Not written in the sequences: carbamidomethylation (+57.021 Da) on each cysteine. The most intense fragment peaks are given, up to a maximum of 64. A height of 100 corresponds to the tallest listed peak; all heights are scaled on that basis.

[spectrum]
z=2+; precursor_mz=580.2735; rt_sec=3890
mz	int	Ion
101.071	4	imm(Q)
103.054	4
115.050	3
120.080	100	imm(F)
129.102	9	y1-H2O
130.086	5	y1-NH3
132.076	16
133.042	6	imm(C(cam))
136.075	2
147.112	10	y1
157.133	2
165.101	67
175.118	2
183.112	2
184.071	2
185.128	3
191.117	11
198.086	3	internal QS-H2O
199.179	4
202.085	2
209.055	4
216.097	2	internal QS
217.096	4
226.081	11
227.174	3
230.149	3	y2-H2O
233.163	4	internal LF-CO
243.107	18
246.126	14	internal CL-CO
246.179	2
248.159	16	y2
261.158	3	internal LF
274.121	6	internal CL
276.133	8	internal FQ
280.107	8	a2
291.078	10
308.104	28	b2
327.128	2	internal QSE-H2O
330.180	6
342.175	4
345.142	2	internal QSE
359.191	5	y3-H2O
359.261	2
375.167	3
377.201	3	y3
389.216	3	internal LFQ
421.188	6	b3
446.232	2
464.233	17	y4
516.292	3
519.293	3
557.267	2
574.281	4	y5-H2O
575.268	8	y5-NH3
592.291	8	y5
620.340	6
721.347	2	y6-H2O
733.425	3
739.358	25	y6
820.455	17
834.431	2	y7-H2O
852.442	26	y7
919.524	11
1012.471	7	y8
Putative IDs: {"FCLFQSETK": "99%"}
Modifications: only the fixed ones | Chemical formula: C52H78N12O16S | Monoisotopic mass: 1158.5379 Da | Bonds covered: 8 of 8 | Protein: Lactotransferrin (LTF, P02788) | Residues: 650-658 | Taxon: Homo sapiens | Measured neutral mass: 1158.532 Da

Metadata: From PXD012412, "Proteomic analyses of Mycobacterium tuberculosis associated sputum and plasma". Organisms in this study: Mycobacterium tuberculosis and Homo sapiens. Conditions of this sample: extract: FASP tryptic digest. Protease used: trypsin. Fragmentation: HCD; instrument: Q Exactive.